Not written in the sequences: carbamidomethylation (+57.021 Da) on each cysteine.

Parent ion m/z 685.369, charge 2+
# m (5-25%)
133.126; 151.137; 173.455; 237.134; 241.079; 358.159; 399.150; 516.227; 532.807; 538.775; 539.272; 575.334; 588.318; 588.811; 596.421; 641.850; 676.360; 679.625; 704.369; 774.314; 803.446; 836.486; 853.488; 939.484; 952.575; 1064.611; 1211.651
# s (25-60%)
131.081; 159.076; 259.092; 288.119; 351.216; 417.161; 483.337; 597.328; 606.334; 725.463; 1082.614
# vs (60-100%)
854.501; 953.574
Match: SAEEVEEIK[Label:2H(4)]AEK[Label:2H(4)], 99%
Modifications: a SILAC label on K9 and a SILAC label on K12; Calculated monoisotopic mass: 1368.7224 Da; Cleavages seen: 10 of 11; Order not shown by the fragments: A10-E11
Ions assigned: 131.08: a2, 133.13: y1-H2O, 151.14: y1, 159.08: b2, 241.08: EE-H2O internal, 259.09: EE internal, 288.12: b3, 351.22: y3, 358.16: EEV internal, 399.15: b4-H2O, 417.16: b4, 483.34: y4, 516.23: b5, 532.81: y9-H2O²⁺, 596.42: y5, 597.33: y10-H2O²⁺, 606.33: y10²⁺, 641.85: y11²⁺, 676.36: parent-H2O²⁺, 725.46: y6, 774.31: b7, 836.49: y7-H2O, 854.50: y7, 953.57: y8, 1064.61: y9-H2O, 1082.61: y9, 1211.65: y10

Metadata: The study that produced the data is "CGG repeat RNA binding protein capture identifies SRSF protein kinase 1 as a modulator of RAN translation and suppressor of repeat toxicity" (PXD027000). Taxonomy: Homo sapiens. The study captures proteins bound to CGG repeat RNA inside cells to find regulators of repeat-associated non-AUG (RAN) translation in FXTAS. HEK293T cells were SILAC-labelled, with light cells expressing a PP7-tagged AUG-nLuc control RNA, medium cells a CGG100 repeat RNA and heavy cells a GGGGCC70 repeat RNA. Tagged RNAs were pulled down via FLAG-tagged PP7 coat protein under basal conditions or after thapsigargin-induced stress, in two independent experiments. The sample: strain: HEK293T; material: cells; extract: FLAG pull-down of PP7-tagged RNA. Proteins were proteolysed with trypsin. Instrument = Orbitrap Fusion; fragmentation = HCD.